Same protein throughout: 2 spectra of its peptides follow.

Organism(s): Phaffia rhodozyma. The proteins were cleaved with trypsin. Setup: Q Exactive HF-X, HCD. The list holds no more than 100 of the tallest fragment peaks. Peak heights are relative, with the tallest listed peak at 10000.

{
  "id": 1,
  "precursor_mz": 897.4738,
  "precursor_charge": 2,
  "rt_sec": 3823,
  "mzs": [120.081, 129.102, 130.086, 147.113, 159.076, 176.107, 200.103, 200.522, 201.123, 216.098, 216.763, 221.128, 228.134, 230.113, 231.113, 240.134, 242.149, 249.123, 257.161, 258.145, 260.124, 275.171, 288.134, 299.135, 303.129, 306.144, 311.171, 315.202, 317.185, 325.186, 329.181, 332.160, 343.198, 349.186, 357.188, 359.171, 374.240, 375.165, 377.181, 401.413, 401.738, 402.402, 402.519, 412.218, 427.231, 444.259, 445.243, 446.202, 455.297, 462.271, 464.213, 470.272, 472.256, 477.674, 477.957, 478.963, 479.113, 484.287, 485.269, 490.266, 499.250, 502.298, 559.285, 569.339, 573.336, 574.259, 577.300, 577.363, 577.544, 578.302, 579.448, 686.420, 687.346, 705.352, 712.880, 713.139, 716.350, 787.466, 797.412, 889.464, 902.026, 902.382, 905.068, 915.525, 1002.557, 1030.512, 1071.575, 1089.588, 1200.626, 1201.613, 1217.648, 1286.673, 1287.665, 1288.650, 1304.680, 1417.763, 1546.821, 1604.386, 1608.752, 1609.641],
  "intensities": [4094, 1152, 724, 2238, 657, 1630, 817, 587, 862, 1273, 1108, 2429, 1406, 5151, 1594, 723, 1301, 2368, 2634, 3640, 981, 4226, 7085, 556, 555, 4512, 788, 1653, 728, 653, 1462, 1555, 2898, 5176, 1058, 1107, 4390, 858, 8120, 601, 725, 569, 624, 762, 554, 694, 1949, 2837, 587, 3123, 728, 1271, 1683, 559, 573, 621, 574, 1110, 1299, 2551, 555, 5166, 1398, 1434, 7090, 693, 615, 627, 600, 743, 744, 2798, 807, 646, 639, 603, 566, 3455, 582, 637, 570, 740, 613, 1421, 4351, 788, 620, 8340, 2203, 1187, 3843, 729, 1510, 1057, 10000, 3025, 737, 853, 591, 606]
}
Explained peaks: y1 = 147.113, y2 = 275.171, y3 = 374.240, y4 = 502.298, y5 = 573.336, y6 = 686.420, y7 = 787.466, y8 = 915.525, y9 = 1002.557, y10 = 1089.588, y11 = 1217.648, y12 = 1304.680, y13 = 1417.763, b2 = 249.123, b3 = 306.144, b4 = 377.181, b5 = 490.266, b6 = 577.300, b7 = 705.352, y1-H2O = 129.102, y1-NH3 = 130.086, y2-H2O = 257.161, y2-NH3 = 258.145, y4-H2O = 484.287, y4-NH3 = 485.269, y10-H2O = 1071.575, y11-NH3 = 1200.626, y12-H2O = 1286.673, b2-H2O = 231.113, b3-H2O = 288.134, b4-H2O = 359.171, b5-H2O = 472.256, b6-H2O = 559.285, b7-H2O = 687.346, a2 = 221.128, a4 = 349.186, a5 = 462.271, int TG = 159.076, int AQ = 200.103, int LS = 201.123, int SQ = 216.098, int QV = 228.134, int QT = 230.113, int GAL = 242.149, int SQS = 303.129, int LSQ-H2O = 311.171, int QTL-H2O = 325.186, int LSQ = 329.181, int QTL = 343.198, int AQVQ = 427.231, immonium F = 120.081
Candidate: FTGALSQSSQTLAQVQK 0.99

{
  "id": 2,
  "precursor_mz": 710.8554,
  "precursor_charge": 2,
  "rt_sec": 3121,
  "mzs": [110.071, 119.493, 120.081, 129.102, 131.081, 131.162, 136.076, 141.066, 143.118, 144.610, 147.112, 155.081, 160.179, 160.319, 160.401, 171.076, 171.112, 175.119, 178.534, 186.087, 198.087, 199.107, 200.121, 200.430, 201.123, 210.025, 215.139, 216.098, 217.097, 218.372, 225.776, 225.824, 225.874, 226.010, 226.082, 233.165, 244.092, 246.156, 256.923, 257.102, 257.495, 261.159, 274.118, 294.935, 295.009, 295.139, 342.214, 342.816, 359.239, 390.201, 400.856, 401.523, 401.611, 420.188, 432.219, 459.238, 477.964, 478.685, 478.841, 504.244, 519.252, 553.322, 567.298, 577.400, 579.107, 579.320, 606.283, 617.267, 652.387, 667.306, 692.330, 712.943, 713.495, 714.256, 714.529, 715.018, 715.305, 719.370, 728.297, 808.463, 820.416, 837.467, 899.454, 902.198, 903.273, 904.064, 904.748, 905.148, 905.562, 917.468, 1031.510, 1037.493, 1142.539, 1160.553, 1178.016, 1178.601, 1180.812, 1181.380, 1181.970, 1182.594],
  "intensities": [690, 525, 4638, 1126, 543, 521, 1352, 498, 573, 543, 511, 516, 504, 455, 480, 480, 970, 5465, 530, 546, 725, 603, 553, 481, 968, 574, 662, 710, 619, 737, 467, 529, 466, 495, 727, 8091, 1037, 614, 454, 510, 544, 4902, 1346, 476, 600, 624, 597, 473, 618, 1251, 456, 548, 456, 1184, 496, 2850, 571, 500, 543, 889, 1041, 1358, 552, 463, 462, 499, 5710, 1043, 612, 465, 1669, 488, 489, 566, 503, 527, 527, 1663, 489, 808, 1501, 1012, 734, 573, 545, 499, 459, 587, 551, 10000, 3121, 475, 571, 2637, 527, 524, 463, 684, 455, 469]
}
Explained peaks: y1 = 175.119, y3 = 432.219, y4 = 519.252, y5 = 606.283, y6 = 719.370, y7 = 820.416, y8 = 917.468, y8²⁺ = 459.238, y9 = 1031.510, y10 = 1160.553, b2 = 261.159, b3 = 390.201, b4 = 504.244, y8-H2O = 899.454, y10-H2O = 1142.539, a2 = 233.165, int PT-CO = 171.112, int SQ-H2O = 198.087, int PT = 199.107, int IS = 201.123, int TI = 215.139, int SQ = 216.098, int EN-H2O = 226.082, int EN = 244.092, immonium F = 120.081
Candidate: FLENPTISSQER 0.99

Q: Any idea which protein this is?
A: ATP synthase subunit 5, mitochondrial (A0A0F7SL48).

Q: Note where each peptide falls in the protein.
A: FTGALSQSSQTLAQVQK (40-56), FLENPTISSQER (74-85).

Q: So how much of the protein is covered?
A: The sequence coverage is 29 of 212 residues, equal to 14%.